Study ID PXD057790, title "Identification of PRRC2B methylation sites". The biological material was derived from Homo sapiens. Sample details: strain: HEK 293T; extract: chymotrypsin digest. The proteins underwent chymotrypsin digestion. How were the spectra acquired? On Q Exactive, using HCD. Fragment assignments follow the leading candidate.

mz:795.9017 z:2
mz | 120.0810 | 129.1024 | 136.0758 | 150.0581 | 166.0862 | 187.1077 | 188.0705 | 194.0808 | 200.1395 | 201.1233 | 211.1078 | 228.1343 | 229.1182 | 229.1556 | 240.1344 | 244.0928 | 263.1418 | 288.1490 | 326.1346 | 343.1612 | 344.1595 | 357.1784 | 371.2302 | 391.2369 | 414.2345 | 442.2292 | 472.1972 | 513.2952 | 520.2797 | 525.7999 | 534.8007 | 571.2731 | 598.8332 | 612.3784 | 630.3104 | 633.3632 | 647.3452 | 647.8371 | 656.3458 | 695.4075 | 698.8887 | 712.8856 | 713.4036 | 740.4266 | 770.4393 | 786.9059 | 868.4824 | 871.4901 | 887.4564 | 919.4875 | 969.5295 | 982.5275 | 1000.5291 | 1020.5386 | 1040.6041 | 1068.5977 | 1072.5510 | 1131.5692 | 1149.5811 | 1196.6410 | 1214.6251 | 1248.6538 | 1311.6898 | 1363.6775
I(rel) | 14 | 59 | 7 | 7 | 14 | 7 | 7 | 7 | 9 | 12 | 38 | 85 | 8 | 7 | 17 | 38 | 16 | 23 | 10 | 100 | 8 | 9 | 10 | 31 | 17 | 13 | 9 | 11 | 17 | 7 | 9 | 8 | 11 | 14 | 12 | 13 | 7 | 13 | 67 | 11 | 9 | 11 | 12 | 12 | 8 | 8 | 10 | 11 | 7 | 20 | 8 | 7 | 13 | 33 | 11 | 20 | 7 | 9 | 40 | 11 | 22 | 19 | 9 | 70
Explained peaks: b3 (343.1612) | b2 (228.1343) | y12 (1363.6775) | y10 (1149.5811) | b2-NH3 (211.1078) | internal-QD (244.0928) | y9 (1020.5386) | y3 (391.2369) | y8 (919.4875) | y11 (1248.6538) | a4 (414.2345) | y4 (520.2797) | y2 (263.1418) | b4 (442.2292) | y5 (633.3632) | internal-VE-CO (201.1233) | b3-NH3 (326.1346) | internal-LEK (371.2302) | y10-H2O (1131.5692) | a2 (200.1395) | b5 (571.2731) | internal-VE (229.1182) | precursor-H2O^2+ (786.9059) | y1 (150.0581)
Sequence: VQDVETGTQLEKLM
Reliability: fairly confident, 90%
Modified residues: none; Formula: C67H115N17O25S; Monoisotopic mass: 1589.7971 Da; Precursor error: -5.2 ppm; Intensity explained: 54%; Protein: Staphylococcal nuclease domain-containing protein 1 (SND1, Q7KZF4); Cleavage: one end was not made by the enzyme; Order taken from the database: V1-Q2, G7-Q9